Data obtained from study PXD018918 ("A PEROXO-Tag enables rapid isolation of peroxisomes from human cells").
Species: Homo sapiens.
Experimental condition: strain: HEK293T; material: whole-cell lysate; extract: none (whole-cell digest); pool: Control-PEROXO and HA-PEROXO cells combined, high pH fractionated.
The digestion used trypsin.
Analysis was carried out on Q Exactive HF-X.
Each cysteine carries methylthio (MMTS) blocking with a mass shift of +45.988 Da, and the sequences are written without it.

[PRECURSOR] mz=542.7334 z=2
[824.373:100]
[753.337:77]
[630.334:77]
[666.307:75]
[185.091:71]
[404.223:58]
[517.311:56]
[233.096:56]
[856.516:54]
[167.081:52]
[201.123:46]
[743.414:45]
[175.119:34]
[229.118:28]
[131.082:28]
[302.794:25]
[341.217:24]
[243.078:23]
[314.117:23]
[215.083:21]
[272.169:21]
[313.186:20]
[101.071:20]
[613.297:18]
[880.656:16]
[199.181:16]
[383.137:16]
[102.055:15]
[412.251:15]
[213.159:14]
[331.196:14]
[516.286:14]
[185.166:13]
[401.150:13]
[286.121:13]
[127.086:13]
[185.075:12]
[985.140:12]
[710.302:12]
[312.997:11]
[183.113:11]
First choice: EMASCITQR
Match confidence: 0.99
Other possibilities: none found
Calculated monoisotopic mass: 1083.4511 Da
Precursor mass error: +1.0 ppm
Explained intensity: 43%
Bond coverage: 6 of 8
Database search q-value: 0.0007
From protein: Pre-rRNA-processing protein TSR2 homolog (TSR2, Q969E8)
Observed mass: 1083.452 Da
Stretches of unproven order: E1-M2, T7-Q8
Annotation: imm Q 101.071 | a1+ 102.055 | y1+ 175.119 | a2+ 233.096 | b2-H2O+ 243.078 | b3-H2O+ 314.117 | b4-H2O+ 401.150 | y3+ 404.223 | y4+ 517.311 | y5+ 666.307 | y6+ 753.337 | y7+ 824.373